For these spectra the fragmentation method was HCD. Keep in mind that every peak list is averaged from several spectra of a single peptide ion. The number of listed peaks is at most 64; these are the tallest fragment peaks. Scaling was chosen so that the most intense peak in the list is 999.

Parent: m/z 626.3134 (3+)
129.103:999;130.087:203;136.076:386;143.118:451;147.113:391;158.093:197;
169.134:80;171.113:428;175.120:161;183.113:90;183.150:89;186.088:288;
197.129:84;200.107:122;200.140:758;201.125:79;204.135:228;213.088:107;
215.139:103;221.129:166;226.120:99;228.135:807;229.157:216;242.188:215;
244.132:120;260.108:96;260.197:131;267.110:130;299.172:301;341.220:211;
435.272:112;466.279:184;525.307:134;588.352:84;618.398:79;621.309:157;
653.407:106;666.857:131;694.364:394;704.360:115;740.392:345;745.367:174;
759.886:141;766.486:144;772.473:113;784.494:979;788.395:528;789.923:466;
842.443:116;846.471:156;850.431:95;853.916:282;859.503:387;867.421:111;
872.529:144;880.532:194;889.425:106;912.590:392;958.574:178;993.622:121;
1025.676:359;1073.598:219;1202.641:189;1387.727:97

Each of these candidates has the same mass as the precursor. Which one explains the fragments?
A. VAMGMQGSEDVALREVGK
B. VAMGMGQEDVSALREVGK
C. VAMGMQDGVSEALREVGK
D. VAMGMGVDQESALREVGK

Answer: B, VAMGMGQEDVSALREVGK. The b and y ions that match come to 12 for A, 14 for B, 11 for C and 12 for D.

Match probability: 99%
Fragment matches:
129.103 y1-H2O
130.087 y1-NH3
143.118 a2
147.113 y1
171.113 b2
204.135 y2
260.108 internal AMG
588.352 y5
694.364 y13^2
759.886 y14^2
772.473 y7
788.395 y15^2
853.916 y16^2
859.503 y8
958.574 y9
1073.598 y10
1202.641 y11
1387.727 y13